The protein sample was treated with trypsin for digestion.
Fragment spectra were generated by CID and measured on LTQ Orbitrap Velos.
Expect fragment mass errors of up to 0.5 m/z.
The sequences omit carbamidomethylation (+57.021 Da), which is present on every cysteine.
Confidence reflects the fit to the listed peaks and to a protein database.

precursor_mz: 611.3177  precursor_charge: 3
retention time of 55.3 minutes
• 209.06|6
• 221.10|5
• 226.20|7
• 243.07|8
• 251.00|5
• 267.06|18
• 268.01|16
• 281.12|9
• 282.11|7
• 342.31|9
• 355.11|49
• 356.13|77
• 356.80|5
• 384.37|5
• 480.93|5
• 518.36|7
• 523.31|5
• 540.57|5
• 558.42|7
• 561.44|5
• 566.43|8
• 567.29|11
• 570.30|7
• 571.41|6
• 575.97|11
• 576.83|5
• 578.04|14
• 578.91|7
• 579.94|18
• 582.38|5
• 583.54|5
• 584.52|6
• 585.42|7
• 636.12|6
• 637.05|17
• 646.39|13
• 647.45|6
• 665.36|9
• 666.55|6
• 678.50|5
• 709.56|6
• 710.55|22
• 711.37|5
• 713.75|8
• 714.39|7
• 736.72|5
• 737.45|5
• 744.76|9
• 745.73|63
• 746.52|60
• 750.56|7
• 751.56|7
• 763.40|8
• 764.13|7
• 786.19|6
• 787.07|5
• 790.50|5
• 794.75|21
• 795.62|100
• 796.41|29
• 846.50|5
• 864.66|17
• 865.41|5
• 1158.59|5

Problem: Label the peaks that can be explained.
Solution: 384.37: y3; 646.39: y5; 846.50: y7; 480.93: y8²⁺; 579.94: y10²⁺; 637.05: y11²⁺; 710.55: y12²⁺; 795.62: y14²⁺; 243.07: b2; 342.31: b3; 226.20: b2-NH3; 745.73: y6 or y13²⁺; 647.45: y5 isotope

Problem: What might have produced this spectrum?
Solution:
- NQVAM[+15.9949]NPTNTVFDAK[+4.0251]R[+6.0201] [0.99]

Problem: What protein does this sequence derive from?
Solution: Heat shock cognate 71 kDa protein (HSPA8, P11142), residues 57 to 72.

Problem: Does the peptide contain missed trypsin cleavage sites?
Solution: It has none.